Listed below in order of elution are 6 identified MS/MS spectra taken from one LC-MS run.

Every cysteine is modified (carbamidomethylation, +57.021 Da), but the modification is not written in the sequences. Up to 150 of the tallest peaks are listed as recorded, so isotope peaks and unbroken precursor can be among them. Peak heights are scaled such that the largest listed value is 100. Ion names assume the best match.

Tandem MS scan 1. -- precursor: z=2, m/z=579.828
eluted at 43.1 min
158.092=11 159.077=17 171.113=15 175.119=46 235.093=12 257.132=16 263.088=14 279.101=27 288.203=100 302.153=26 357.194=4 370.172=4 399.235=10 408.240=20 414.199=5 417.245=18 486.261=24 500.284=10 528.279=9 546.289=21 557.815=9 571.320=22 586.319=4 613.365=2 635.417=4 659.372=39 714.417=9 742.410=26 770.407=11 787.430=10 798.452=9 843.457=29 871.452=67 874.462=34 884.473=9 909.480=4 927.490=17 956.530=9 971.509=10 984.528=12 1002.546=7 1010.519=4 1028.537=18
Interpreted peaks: 175.119 [y1 +R] | 288.203 [y2 +L] | 417.245 [y3 +E] | 546.289 [y4 +E] | 659.372 [y5 +L] | 408.240 [y6^2 +R] | 500.284 [b4] | 613.365 [b5 +L] | 742.410 [b6 +E] | 871.452 [b7 +E] | 984.528 [b8 +L] | 158.092 [y1-NH3] | 399.235 [y3-H2O] | 528.279 [y4-H2O] | 798.452 [y6-NH3] | 927.490 [y7-NH3] | 1028.537 [y8-NH3] | 714.417 [a6] | 843.457 [a7]
Likeliest peptide: LTERLEELR
Assignment confidence: 99%
Runners-up: n/a
Formula: C49H87N15O17

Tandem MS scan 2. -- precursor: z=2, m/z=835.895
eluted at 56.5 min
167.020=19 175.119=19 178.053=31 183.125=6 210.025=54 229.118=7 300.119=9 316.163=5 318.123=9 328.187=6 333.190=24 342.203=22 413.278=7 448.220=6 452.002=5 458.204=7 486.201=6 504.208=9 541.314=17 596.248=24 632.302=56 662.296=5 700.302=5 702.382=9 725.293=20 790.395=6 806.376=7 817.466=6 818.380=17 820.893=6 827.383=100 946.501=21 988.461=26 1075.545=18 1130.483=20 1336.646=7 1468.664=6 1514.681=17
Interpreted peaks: 175.119 [y1 +R] | 596.248 [y5] | 725.293 [y6 +E] | 1130.483 [y9 +YLE] | 1514.681 [y13] | 541.314 [b5] | 817.466 [b7 +YL] | 946.501 [b8 +E] | 1075.545 [b9 +E] | 1336.646 [b12 +SSS] | 318.123 [y2-NH3] | 827.383 [precursor-NH3^2]
Likeliest peptide: RALAEYLEESSSCR
Assignment confidence: 99%
Runners-up: n/a
Formula: C68H111N21O26S

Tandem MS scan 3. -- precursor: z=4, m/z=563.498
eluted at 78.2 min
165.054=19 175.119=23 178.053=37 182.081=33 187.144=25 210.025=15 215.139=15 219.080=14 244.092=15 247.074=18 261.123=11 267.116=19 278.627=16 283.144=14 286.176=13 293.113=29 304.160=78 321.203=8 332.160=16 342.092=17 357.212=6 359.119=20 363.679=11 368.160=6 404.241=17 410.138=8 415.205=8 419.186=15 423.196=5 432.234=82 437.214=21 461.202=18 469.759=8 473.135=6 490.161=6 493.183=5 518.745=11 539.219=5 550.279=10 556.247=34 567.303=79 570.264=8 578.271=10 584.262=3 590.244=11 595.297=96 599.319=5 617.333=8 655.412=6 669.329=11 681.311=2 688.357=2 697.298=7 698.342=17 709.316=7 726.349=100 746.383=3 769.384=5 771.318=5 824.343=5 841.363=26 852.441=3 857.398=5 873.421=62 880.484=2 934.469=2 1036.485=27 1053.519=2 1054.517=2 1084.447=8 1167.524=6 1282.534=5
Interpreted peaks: 175.119 [y1 +R] | 304.160 [y2 +E] | 419.186 [y3 +D] | 556.247 [y4 +H] | 278.627 [y4^2] | 669.329 [y5 +L] | 873.421 [y7 +FG] | 437.214 [y7^2] | 1036.485 [y8 +Y] | 518.745 [y8^2] | 1167.524 [y9 +M] | 584.262 [y9^2] | 1282.534 [y10 +D] | 432.234 [b3 +RFQ] | 595.297 [b4 +Y] | 363.679 [b5^2 +M] | 841.363 [b6 +D] | 1084.447 [b8 +QD] | 539.219 [y4-NH3] | 697.298 [y11-NH3^2] | 415.205 [b3-NH3] | 578.271 [b4-NH3] | 709.316 [b5-NH3] | 824.343 [b6-NH3] | 404.241 [a3] | 567.303 [a4] | 219.080 [internal MD-CO] | 244.092 [internal DQ] | 247.074 [internal MD] | 359.119 [internal DQD] | 368.160 [internal YFG] | 410.138 [internal YMD] | 423.196 [internal GLHD] | 490.161 [internal MDQD]
Likeliest peptide: RFQYMDQDMYFGLHDER
Assignment confidence: 99%
Runners-up: n/a
Formula: C99H139N27O30S2

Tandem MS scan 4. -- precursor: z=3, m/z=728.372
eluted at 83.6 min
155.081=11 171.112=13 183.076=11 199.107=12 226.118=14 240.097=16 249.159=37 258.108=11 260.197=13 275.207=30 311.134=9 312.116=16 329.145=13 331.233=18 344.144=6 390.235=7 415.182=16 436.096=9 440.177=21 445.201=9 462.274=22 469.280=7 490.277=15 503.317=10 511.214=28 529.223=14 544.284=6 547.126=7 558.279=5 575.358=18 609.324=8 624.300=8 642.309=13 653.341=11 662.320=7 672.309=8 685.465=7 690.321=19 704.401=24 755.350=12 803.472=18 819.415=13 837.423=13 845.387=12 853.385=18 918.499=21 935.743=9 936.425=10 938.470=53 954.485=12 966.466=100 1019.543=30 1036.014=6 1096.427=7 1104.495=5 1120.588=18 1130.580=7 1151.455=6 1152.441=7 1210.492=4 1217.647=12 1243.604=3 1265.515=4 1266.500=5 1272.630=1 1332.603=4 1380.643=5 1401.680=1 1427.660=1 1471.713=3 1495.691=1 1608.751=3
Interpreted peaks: 260.197 [y2 +LK] | 331.233 [y3 +A] | 462.274 [y4 +M] | 575.358 [y5 +I] | 704.401 [y6 +E] | 803.472 [y7 +V] | 918.499 [y8 +D] | 1019.543 [y9 +T] | 1120.588 [y10 +T] | 1217.647 [y11 +P] | 609.324 [y11^2] | 490.277 [b4] | 653.341 [b5 +Y] | 837.423 [b7 +PS] | 966.466 [b8 +E] | 1380.643 [b12] | 1608.751 [b14 +VE] | 819.415 [b7-H2O] | 624.300 [b11-H2O^2] | 249.159 [a2] | 938.470 [a8] | 171.112 [internal PT-CO] | 199.107 [internal PT] | 344.144 [internal DVE] | 415.182 [internal SEPT]
Likeliest peptide: LYGRYPSEPTTDVEIMALK
Assignment confidence: 99%
Runners-up: n/a
Formula: C98H155N23O31S

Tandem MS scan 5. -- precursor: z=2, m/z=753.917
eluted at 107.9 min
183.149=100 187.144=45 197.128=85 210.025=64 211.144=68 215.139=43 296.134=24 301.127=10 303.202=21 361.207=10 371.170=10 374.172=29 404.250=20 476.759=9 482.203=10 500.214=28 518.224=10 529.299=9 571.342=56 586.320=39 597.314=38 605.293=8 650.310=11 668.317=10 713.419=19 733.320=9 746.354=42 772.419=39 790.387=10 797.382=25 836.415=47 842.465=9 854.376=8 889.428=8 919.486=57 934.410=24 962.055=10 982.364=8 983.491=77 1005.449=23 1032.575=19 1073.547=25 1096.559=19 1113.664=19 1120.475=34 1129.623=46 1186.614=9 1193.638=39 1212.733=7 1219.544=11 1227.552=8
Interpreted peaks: 404.250 [y4] | 836.415 [y8] | 983.491 [y9 +F] | 1096.559 [y10 +L] | 1193.638 [y11 +P] | 597.314 [y11^2] | 215.139 [b2 +LT] | 772.419 [y8-CH4SO] | 919.486 [y9-CH4SO] | 1032.575 [y10-CH4SO] | 1129.623 [y11-CH4SO] | 197.128 [b2-H2O] | 187.144 [a2]
Likeliest peptide: LTVPLFGM[Oxidation]VEVSAK
Assignment confidence: 90%
Runners-up: n/a
Formula: C69H115N15O20S

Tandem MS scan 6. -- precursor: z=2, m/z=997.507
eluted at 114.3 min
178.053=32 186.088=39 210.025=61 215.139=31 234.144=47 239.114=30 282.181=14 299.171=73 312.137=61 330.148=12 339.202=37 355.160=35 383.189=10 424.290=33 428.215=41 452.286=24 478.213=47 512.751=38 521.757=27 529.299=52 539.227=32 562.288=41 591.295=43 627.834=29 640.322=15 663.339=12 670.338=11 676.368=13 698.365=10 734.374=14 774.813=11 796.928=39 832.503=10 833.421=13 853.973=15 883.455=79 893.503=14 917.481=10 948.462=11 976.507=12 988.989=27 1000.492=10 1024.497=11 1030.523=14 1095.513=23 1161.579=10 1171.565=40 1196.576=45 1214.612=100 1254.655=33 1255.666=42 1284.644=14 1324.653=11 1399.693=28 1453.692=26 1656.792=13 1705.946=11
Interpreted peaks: 234.144 [y2 +SK] | 478.213 [y4 +DE] | 591.295 [y5 +I] | 833.421 [y7 +EI] | 948.462 [y8 +D] | 1095.513 [y9 +F] | 1196.576 [y10 +T] | 1324.653 [y11 +K] | 1453.692 [y12 +E] | 186.088 [b2 +NA] | 299.171 [b3 +I] | 428.215 [b4 +E] | 670.338 [b6 +LE] | 1161.579 [b10] | 988.989 [precursor-NH3^2]
Likeliest peptide: NAIELEKTFDEIIDESK
Assignment confidence: 99%
Runners-up: n/a
Formula: C87H140N20O33

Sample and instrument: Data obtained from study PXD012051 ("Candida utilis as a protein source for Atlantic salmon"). organism=Salmo salar. Recorded for this sample: material: blood plasma. Digested with trypsin. Measurements were performed with Q Exactive as the instrument.